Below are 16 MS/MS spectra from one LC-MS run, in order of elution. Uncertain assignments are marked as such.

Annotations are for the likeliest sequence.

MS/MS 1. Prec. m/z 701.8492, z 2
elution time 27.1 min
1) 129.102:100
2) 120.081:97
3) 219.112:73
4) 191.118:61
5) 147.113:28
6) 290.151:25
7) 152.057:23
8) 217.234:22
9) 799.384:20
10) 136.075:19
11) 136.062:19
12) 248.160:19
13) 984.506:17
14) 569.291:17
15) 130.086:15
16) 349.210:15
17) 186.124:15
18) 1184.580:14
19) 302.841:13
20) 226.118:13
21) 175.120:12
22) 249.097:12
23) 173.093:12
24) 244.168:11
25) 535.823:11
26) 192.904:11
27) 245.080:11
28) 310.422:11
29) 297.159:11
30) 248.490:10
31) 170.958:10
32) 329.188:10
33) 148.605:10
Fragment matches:
120.081 imm(F)
129.102 y1-H2O
130.086 y1-NH3
136.075 imm(Y)
147.113 y1
186.124 internal GK
191.118 a2
219.112 b2
248.160 y2
290.151 b3
349.210 y3
569.291 y5
799.384 y7
984.506 y9
1184.580 y11
First choice: FAAEGKTEGYTTK (0.99)
Modified residues: none
Specificity: one end was not made by the enzyme

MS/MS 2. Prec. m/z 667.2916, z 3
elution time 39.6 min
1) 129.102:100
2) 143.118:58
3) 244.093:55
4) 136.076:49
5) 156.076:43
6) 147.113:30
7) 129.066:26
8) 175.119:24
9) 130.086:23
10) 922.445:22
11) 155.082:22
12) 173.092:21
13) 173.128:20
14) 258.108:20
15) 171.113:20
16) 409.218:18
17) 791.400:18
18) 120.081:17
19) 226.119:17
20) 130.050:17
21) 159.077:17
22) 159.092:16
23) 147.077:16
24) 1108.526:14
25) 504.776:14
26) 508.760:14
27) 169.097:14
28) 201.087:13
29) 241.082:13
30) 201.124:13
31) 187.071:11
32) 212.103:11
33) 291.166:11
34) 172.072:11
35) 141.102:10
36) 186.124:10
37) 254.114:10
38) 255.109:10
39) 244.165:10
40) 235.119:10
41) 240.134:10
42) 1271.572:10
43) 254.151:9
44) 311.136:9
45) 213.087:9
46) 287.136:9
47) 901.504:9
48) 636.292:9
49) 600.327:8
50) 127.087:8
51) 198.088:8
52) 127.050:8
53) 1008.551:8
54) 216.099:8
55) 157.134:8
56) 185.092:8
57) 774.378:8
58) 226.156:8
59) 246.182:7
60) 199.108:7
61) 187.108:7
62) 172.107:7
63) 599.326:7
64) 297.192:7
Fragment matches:
129.066 b2
129.102 y1-H2O
130.086 y1-NH3
136.076 imm(Y)
147.113 y1
159.092 imm(W)
216.099 a3
244.093 b3
291.166 y3
636.292 y10++
774.378 y7-NH3
791.400 y7
922.445 y8
1108.526 y9
1271.572 y10
First choice: AGDAGNGADYWMSRQEGSK (0.90)
Modified residues: none
Specificity: one end was not made by the enzyme

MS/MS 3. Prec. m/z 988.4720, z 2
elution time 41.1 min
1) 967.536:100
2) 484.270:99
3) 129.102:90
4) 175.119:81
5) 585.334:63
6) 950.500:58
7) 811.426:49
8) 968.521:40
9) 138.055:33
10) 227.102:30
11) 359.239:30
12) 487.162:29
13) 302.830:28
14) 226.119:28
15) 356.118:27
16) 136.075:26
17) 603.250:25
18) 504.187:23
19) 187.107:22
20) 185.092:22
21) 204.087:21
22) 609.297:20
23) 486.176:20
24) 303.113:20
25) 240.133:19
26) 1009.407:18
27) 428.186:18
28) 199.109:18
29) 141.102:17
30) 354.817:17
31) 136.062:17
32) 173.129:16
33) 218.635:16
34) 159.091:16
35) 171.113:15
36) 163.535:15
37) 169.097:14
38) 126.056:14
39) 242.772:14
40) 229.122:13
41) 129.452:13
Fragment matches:
136.075 imm(Y)
175.119 y1
303.113 internal GNM
356.118 b5-NH3
359.239 y3
486.176 b6-H2O
487.162 b6-NH3
504.187 b6
585.334 y5
603.250 b7
609.297 internal PERPE
950.500 y8-NH3
967.536 y8
1009.407 b10
First choice: GGSGNMVQYDPERPEIAR (0.90)
Modified residues: none

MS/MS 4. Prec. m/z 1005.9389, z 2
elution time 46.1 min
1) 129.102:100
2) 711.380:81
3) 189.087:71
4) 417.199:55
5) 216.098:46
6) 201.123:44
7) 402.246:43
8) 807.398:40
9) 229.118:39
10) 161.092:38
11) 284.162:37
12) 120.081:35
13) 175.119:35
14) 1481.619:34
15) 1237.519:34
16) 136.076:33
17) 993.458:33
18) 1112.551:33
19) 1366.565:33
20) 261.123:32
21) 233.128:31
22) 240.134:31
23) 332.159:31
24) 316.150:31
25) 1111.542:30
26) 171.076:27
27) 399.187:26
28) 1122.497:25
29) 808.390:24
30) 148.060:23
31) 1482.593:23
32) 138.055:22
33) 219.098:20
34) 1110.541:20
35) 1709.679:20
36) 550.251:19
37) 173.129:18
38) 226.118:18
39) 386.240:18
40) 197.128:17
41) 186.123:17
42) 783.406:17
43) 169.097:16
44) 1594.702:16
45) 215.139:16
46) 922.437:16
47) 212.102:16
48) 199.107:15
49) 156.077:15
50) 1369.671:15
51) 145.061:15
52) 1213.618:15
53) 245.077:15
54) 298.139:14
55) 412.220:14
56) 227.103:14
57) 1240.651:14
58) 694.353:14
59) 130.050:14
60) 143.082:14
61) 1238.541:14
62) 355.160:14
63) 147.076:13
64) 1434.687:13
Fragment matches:
130.050 y1-H2O
136.076 imm(Y)
148.060 y1
161.092 a2
171.076 b2-H2O
189.087 b2
219.098 y2
284.162 b3-H2O
298.139 internal SID-H2O
316.150 internal SID
332.159 internal PYA
399.187 b4-H2O
417.199 b4
550.251 y5
807.398 y7
922.437 y8
993.458 y9
1122.497 y10
1237.519 y11
1366.565 y12
1481.619 y13
1594.702 y14
First choice: TSIDLDEDEADRTPYAAE (0.99)
Modified residues: none
Specificity: one end was not made by the enzyme

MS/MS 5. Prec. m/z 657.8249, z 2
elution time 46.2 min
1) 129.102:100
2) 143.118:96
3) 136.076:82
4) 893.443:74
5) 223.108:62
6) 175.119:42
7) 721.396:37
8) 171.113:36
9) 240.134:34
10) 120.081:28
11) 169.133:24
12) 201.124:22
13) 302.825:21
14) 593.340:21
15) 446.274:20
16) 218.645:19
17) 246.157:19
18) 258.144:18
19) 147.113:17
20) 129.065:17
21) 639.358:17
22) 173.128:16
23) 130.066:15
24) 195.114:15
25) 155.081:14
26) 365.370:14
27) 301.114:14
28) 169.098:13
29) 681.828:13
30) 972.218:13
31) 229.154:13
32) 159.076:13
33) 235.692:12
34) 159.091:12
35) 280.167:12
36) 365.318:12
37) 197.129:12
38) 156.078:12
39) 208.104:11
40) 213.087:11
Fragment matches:
120.081 imm(F)
136.076 imm(Y)
143.118 a2
171.113 b2
173.128 internal LS-CO
175.119 y1
201.124 internal LS
240.134 b3-H2O
246.157 y2
258.144 b3
301.114 internal GDQ
446.274 y4
593.340 y5
721.396 y6
893.443 y8
First choice: GLSYGDQFTVAR isolated at M+1 (0.90)
Modified residues: none

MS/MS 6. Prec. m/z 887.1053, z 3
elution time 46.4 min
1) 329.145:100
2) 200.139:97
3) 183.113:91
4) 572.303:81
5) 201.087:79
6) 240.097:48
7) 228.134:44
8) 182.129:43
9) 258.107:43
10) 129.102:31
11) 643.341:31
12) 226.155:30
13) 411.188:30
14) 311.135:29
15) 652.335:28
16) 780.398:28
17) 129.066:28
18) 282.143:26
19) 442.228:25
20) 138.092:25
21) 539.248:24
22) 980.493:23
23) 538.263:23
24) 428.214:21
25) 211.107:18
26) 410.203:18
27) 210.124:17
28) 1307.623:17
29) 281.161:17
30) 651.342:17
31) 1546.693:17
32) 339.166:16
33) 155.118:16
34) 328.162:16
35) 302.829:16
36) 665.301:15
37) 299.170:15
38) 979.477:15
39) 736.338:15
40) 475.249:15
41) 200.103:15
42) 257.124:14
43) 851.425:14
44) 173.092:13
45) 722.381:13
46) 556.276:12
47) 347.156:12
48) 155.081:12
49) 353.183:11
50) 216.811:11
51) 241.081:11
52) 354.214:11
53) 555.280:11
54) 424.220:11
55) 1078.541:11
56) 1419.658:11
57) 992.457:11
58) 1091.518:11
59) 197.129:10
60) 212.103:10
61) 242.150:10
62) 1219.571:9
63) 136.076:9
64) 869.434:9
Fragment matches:
200.103 internal QA
200.139 a2
201.087 y2-H2O
210.124 b2-H2O
211.107 b2-NH3
226.155 internal PK
228.134 b2
240.097 internal EQ-H2O
242.150 internal QL
257.124 internal QQ
258.107 internal EQ
281.161 b3-H2O
282.143 b3-NH3
299.170 b3
328.162 internal QQA
329.145 y3-H2O
347.156 y3
354.214 internal PKQ
410.203 b4-H2O
411.188 b4-NH3
428.214 b4
442.228 internal AEQL
475.249 y4
538.263 b5-H2O
539.248 b5-NH3
555.280 y5-NH3
556.276 b5
572.303 y5
643.341 y6
651.342 b6-H2O
652.335 b6-NH3
722.381 b7-H2O
780.398 y7
851.425 b8-H2O
869.434 b8
979.477 b9-H2O
1078.541 b10-H2O
1091.518 y10-NH3
1219.571 y11-NH3
1307.623 y12
First choice: QVAEQLAEQVQQAQQAEHAPKQEA (0.99)
Modified residues: none
Specificity: one end was not made by the enzyme

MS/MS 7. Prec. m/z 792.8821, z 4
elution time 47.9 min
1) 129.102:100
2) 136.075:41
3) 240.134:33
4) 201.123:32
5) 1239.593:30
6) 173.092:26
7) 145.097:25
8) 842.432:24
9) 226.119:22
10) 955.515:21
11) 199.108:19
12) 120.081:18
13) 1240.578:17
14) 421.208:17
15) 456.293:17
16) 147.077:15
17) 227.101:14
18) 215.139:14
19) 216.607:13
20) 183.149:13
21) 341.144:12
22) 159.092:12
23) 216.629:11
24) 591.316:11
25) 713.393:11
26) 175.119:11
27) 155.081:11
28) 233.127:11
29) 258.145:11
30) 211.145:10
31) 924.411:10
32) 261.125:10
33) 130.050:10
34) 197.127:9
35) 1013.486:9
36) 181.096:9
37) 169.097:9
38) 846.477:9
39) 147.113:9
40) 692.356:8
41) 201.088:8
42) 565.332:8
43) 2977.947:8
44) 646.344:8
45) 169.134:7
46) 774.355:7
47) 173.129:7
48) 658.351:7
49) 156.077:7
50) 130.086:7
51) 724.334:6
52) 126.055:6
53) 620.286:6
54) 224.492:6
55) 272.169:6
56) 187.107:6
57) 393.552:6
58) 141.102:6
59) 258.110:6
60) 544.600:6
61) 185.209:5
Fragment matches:
120.081 imm(F)
129.102 y1-H2O
130.086 y1-NH3
136.075 imm(Y)
145.097 y3++
147.113 y1
187.107 y4-NH3++
201.123 y2-NH3
226.119 internal PGA
240.134 b2-H2O
258.145 b2
341.144 internal PEN
421.208 b3
591.316 y7
692.356 y8
1013.486 y11
1239.593 y13
First choice: EKYPENMGGQGKFPGAHVPETGYTGGSTAAK isolated at M+2 (0.90)
Modified residues: none

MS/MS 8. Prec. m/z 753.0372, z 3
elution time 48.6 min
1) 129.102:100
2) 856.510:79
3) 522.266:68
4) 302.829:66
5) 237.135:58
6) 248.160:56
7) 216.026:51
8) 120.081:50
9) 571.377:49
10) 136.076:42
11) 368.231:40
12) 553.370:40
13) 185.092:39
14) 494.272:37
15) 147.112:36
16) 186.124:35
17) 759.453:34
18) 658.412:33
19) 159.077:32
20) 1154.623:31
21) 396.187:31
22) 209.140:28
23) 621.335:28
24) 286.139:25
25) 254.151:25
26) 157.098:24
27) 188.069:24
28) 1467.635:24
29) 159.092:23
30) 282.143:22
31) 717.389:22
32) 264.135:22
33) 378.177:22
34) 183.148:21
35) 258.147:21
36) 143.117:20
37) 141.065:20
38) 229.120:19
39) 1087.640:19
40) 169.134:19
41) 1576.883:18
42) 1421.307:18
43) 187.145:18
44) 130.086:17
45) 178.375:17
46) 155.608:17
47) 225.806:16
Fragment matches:
129.102 y1-H2O
130.086 y1-NH3
141.065 b2-H2O
147.112 y1
159.077 b2
248.160 y2
254.151 b3-H2O
264.135 internal SPP-H2O
282.143 internal SPP
286.139 internal TSP
396.187 internal PPSN
553.370 y5-H2O
571.377 y5
658.412 y6
759.453 y7
856.510 y8
1154.623 y11
First choice: ASLDDNMATSPPSNPTSPLLTK (0.90)
Modified residues: none
Specificity: one end was not made by the enzyme

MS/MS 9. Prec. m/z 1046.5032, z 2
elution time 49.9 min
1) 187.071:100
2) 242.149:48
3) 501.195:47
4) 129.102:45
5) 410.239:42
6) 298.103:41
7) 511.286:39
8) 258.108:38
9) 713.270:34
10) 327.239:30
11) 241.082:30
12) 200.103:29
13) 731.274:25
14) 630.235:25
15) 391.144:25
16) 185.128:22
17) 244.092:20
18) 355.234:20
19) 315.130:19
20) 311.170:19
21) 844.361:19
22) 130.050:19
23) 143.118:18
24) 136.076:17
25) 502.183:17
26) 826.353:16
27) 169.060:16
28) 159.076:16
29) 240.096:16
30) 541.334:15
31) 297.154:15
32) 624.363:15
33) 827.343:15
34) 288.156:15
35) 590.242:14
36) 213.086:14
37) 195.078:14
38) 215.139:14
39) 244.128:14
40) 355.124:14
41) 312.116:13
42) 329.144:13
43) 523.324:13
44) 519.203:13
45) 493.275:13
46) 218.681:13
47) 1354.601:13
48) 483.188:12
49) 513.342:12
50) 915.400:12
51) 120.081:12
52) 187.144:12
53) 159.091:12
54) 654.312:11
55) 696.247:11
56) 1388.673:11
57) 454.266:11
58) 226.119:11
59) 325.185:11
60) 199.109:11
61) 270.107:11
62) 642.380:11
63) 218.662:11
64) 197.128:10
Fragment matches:
136.076 imm(Y)
226.119 y2-H2O
244.092 b2
244.128 y2
454.266 y4
502.183 b5
624.363 y6
630.235 b6
First choice: NESNGQYSSQYLPVAPIQP (0.70)

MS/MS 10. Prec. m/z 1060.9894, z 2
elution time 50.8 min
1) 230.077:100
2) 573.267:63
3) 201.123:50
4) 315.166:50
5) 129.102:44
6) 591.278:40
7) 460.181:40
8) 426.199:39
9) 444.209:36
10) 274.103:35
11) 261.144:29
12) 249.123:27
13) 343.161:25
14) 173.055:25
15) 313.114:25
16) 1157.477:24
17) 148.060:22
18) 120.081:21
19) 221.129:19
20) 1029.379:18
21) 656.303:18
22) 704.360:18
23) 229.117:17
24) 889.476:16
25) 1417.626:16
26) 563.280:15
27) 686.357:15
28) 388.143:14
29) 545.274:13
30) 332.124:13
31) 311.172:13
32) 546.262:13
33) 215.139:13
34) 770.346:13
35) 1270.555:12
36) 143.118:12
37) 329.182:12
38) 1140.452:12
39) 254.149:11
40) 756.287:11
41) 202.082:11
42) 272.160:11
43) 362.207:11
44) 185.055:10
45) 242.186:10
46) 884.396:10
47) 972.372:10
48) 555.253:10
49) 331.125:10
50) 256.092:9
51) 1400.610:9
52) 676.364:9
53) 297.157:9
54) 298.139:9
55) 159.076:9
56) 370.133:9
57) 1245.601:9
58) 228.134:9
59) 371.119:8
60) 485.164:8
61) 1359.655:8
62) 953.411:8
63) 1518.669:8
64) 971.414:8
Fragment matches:
120.081 imm(F)
148.060 y1
159.076 internal SA
173.055 b2
201.123 internal DI-CO
202.082 a3
215.139 internal IT
221.129 internal TF-CO
228.134 internal GGI
229.117 internal DI
230.077 b3
242.186 internal IK
249.123 internal TF
254.149 internal GIT-H2O
256.092 internal SAD-H2O
261.144 y2
272.160 internal GIT
274.103 internal SAD
315.166 a4
329.182 internal GGIT
343.161 b4
362.207 internal ITF
388.143 internal NSAD
426.199 b5-H2O
444.209 b5
563.280 a6
573.267 b6-H2O
591.278 b6
676.364 a7
686.357 b7-H2O
704.360 b7
889.476 b9
1359.655 b14
1417.626 y15
First choice: DGGITFIKGPSGNDGGNSADIE (0.90)
Modified residues: none
Specificity: one end was not made by the enzyme

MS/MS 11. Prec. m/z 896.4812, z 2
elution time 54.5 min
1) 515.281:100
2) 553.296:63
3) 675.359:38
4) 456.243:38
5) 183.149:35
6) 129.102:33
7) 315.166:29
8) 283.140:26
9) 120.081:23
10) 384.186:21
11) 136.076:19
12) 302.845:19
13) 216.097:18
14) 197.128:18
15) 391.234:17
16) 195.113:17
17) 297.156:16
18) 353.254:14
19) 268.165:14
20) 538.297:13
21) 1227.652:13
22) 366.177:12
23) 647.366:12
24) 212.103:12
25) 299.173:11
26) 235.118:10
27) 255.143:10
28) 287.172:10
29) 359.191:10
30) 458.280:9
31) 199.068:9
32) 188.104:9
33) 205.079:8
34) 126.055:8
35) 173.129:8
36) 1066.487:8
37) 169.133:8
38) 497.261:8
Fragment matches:
120.081 imm(F)
188.104 a2
199.068 b2-NH3
216.097 b2
287.172 a3
297.156 b3-H2O
315.166 b3
359.191 y4
391.234 internal PPPV
456.243 y5
553.296 y6
675.359 internal PPPVFH
1227.652 y12
First choice: NTVIHPPPVFHPPPVSG (0.90)
Modified residues: none
Specificity: one end was not made by the enzyme

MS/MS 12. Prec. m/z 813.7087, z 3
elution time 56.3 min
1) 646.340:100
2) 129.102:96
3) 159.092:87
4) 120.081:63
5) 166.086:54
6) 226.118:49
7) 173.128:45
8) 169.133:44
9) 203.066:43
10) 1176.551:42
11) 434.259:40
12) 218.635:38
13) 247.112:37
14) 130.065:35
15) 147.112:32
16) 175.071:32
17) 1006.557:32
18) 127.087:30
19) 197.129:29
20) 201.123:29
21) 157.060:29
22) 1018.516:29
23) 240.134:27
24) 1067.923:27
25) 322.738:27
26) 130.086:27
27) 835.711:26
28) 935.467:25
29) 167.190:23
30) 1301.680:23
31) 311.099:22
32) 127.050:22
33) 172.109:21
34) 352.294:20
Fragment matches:
129.102 y1-H2O
130.086 y1-NH3
147.112 y1
159.092 imm(W)
175.071 a2
203.066 b2
434.259 y4
646.340 y6
First choice: SDGNNWGQPVAHGTWWPDSTVK (0.90)
Modified residues: none
Specificity: one end was not made by the enzyme

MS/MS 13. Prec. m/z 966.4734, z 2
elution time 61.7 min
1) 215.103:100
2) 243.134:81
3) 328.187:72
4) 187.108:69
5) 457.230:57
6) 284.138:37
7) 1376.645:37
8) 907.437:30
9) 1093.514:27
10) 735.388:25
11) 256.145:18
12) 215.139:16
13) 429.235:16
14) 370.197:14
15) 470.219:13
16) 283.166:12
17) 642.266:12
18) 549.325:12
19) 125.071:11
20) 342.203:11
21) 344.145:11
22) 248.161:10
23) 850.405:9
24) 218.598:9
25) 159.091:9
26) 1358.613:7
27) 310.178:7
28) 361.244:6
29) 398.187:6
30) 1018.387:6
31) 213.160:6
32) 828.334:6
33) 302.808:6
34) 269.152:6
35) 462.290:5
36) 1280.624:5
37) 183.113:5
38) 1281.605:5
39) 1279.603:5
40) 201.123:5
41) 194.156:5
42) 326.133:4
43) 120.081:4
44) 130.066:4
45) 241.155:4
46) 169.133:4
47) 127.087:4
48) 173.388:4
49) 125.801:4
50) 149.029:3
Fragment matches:
159.091 imm(W)
187.108 a2
213.160 internal VL
215.103 b2
215.139 internal TL
243.134 internal LE
248.161 y2
256.145 internal PW-CO
284.138 internal PW
310.178 b3-H2O
328.187 b3
342.203 internal VLE
361.244 y3
429.235 a4
457.230 b4
462.290 y4
470.219 internal PWW
549.325 y5
642.266 internal PWWGD
735.388 y7
907.437 y9
1093.514 y10
1279.603 y11
1376.645 y12
First choice: DVLEVPWWGDGESTLTK (0.99)
Modified residues: none
Specificity: one end was not made by the enzyme

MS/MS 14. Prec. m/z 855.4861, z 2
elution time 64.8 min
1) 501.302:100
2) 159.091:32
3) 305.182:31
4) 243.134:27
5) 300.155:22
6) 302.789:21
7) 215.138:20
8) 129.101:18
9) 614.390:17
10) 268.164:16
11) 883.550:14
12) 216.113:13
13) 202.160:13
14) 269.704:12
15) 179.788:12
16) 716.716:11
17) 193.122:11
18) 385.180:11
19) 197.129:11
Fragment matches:
129.101 y1-H2O
159.091 imm(W)
197.129 internal PV
215.138 a2
243.134 b2
268.164 internal PVA
300.155 b3
305.182 y3
501.302 y5
614.390 y6
First choice: IEGWNGGLLGVIPVASK (0.90)
Modified residues: none
Specificity: one end was not made by the enzyme

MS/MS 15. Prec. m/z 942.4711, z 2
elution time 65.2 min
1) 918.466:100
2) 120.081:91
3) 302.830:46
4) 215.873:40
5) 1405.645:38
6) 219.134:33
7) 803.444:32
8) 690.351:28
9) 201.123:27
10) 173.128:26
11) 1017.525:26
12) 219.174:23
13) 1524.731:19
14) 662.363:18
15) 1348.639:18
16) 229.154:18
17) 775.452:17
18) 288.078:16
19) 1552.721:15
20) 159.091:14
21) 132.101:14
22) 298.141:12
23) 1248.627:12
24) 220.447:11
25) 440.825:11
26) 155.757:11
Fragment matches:
120.081 imm(F)
132.101 y1
201.123 y2-H2O
219.134 y2
662.363 a5
690.351 b5
803.444 b6
918.466 b7
1017.525 b8
1348.639 b11
1405.645 b12
1524.731 a13
1552.721 b13
First choice: REYQLLDVTDDGFLSL (0.99)
Modified residues: none
Specificity: one end was not made by the enzyme

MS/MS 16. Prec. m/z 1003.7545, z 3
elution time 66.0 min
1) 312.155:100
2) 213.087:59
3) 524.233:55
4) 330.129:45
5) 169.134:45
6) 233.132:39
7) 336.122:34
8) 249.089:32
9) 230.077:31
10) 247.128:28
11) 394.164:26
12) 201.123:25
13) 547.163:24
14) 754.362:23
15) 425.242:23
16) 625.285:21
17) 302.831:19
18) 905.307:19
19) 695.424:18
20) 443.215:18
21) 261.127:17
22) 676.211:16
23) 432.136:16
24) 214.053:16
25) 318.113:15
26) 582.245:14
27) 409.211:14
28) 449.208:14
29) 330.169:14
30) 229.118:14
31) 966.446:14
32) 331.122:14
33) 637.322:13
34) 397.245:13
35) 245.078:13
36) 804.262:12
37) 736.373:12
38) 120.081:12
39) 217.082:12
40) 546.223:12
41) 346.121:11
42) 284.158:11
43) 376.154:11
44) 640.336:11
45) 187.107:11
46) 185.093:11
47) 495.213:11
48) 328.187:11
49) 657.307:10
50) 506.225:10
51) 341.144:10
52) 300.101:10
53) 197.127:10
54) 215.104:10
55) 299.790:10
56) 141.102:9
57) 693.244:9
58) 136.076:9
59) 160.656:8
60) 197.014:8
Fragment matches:
229.118 y2-H2O
230.077 b2
247.128 y2
376.154 y3-H2O
394.164 y3
432.136 b4
495.213 y4
547.163 b5
582.245 y5
676.211 b6
804.262 b7
905.307 b8
First choice: NDSDDEQTEDTPDPVDIVDDVLSTM[+15.9949]ID (0.90)
Modified residues: oxidation on M25
Specificity: one end was not made by the enzyme

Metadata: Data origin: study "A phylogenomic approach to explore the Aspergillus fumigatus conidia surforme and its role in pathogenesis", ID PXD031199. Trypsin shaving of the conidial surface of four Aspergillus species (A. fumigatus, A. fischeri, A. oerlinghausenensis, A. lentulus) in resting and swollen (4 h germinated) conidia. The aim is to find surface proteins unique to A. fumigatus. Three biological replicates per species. Sample details: material: conidial surface peptides (trypsin shaving); medium: potato dextrose agar. Digested with trypsin. Mass spectrometer: Q Exactive HF.